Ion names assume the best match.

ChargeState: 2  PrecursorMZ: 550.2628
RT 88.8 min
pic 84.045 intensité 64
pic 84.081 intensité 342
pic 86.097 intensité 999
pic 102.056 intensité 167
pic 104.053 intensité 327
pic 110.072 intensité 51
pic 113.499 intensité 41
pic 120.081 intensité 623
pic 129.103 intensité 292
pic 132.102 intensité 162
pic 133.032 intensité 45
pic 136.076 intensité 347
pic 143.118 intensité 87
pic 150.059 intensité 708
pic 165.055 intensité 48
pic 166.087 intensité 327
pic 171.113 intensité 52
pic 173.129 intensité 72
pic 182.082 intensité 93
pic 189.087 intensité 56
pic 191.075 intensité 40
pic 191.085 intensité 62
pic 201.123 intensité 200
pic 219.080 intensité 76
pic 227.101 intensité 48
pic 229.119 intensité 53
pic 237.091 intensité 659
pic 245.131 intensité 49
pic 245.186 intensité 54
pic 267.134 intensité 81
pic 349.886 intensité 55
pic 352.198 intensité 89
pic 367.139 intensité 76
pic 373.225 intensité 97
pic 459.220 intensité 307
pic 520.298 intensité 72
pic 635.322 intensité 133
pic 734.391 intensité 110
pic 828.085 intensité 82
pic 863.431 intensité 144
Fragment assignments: 84.045 is immonium E-H2O, 84.081 is immonium K-NH3, 86.097 is immonium L/I, 102.056 is immonium E, 104.053 is immonium M, 120.081 is immonium F, 150.059 is y1, 201.123 is int. VE-CO, 219.080 is y2-H2O, 229.119 is int. VE, 237.091 is y2, 245.131 is int. MI, 373.225 is b3, 520.298 is b4, 635.322 is b5, 734.391 is b6, 863.431 is b7
Best candidate: KMIFDVESM
Certainty: confident, 99%
Modifications: none | Elemental formula: C48H78N10O15S2 | Calculated mass: 1098.5090 Da | Mass error: +1.9 ppm | Matched intensity: 65% | Cleavages seen: 6 of 8 | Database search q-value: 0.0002 | Measured neutral mass: 1098.511 Da | Residues the ladder does not order: K1-I3

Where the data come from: Sample origin: Homo sapiens. Experimental condition: material: ovarian tumor tissue; clinical group: high-grade serous ovarian carcinoma; extract: MHC class I immunoprecipitated peptides (W6/32). Keep in mind that nobody digested this sample with a protease before measuring it. The measurements were made on Q Exactive HF.